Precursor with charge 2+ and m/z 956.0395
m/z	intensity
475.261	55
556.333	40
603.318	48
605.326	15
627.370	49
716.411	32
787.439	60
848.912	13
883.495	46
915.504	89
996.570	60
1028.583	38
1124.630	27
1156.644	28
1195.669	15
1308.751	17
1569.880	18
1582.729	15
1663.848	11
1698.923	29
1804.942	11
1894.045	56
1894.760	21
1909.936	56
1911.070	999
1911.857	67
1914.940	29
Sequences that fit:
* VIEK[+86.0368]AQQIQALQSNVR: good, 90%
PTMs: hydroxyisobutyrylation on K4
Calculated monoisotopic mass: 1910.0585 Da
Precursor error: +3.1 ppm
Intensity explained: 85%
Bond coverage: 11 of 15
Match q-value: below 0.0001
Source protein: Fibrinogen alpha chain (Fga, E9PV24)
Taxon: Mus musculus
Measured neutral mass: 1910.064 Da
Order not fixed by the main ion series: V1-I2, S13-R16
Marked peaks: 475.261 [y4], 556.333 [b4], 603.318 [y5], 627.370 [b5], 716.411 [y6], 787.439 [y7], 883.495 [b7], 915.504 [y8], 996.570 [b8], 1028.583 [y9], 1124.630 [b9], 1156.644 [y10], 1195.669 [b10], 1308.751 [b11], 1569.880 [y13], 1698.923 [y14], 1911.070 [prec]

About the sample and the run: Species of origin: Mus musculus. The protease here was trypsin. For these measurements the instrument was timsTOF Pro. The software merged each recognised isotope cluster into one peak at charge 1.